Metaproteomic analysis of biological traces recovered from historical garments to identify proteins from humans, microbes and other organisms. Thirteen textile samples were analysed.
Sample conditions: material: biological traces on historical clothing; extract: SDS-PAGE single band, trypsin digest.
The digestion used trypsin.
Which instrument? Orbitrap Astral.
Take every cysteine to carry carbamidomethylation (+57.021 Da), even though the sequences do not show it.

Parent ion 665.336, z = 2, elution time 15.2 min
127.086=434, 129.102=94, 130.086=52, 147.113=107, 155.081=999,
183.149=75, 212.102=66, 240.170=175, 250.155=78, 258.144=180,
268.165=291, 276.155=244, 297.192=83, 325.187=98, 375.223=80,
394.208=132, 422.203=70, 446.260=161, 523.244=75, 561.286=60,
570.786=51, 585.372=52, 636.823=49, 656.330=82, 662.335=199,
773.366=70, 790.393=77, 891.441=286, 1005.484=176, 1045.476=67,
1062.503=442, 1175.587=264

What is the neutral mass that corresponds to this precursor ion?
From (m/z − 1.00728) × 2 we get 1328.657 Da.

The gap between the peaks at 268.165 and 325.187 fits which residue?
gap=57.022; residue=glycine (G); residue mass=57.021

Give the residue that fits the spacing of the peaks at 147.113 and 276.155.
For a gap of 129.042, the match is glutamate (E), with residue mass 129.043.

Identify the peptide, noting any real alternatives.
GPLGNTQTDAVEK, probability 0.99

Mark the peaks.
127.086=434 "a2", 129.102=94 "y1-H2O", 130.086=52 "y1-NH3", 147.113=107 "y1", 155.081=999 "b2",
183.149=75 "?", 212.102=66 "?", 240.170=175 "a3", 250.155=78 "b3-H2O", 258.144=180 "y2-H2O",
268.165=291 "b3", 276.155=244 "y2", 297.192=83 "a4", 325.187=98 "b4", 375.223=80 "y3",
394.208=132 "?", 422.203=70 "b5-NH3", 446.260=161 "y4", 523.244=75 "?", 561.286=60 "y5",
570.786=51 "?", 585.372=52 "?", 636.823=49 "y12 2+", 656.330=82 "prec-H2O 2+", 662.335=199 "y6",
773.366=70 "y7-NH3", 790.393=77 "y7", 891.441=286 "y8", 1005.484=176 "y9", 1045.476=67 "y10-NH3",
1062.503=442 "y10", 1175.587=264 "y11"

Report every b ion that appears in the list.
b2, b3 and b4.

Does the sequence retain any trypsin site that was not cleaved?
Count: 0.